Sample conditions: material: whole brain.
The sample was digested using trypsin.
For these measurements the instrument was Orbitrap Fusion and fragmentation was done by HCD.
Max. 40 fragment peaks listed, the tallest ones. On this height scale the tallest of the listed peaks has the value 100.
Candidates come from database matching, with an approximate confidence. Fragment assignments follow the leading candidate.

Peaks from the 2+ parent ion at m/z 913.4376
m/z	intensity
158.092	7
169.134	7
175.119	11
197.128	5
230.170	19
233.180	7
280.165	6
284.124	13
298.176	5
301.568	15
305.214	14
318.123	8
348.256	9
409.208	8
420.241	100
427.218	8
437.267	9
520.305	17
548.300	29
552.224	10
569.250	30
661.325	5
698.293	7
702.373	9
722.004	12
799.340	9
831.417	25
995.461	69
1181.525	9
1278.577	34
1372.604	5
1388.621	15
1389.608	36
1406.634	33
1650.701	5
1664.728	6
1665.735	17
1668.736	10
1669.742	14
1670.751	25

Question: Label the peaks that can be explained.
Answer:
| m/z | ion |
|---|---|
| 175.119 | y1 |
| 569.250 | y4 |
| 698.293 | y5 |
| 799.340 | y6 |
| 995.461 | y8 |
| 1181.525 | y10 |
| 1278.577 | y11 |
| 1406.634 | y12 |
| 420.241 | b1 |
| 548.300 | b2 |
| 702.373 | b4 |
| 831.417 | b5 |
| 158.092 | y1-NH3 |
| 318.123 | y2-NH3 |
| 552.224 | y4-NH3 |
| 1388.621 | y12-H2O |
| 1389.608 | y12-NH3 |
| 520.305 | a2 |
| 169.134 | int. PV-CO |
| 197.128 | int. PV |
| 280.165 | int. PVT-H2O |
| 284.124 | int. PGE |
| 298.176 | int. PVT |
| 427.218 | int. EPVT |
| 305.214 | tag ion |

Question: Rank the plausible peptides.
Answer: {"[+304.2071]-DQPGEPVTEFSC[+57.0215]R": "high"}

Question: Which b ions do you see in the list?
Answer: b1, b2, b4 and b5.

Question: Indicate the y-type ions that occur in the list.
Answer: y1, y4, y5, y6, y8, y10, y11 and y12.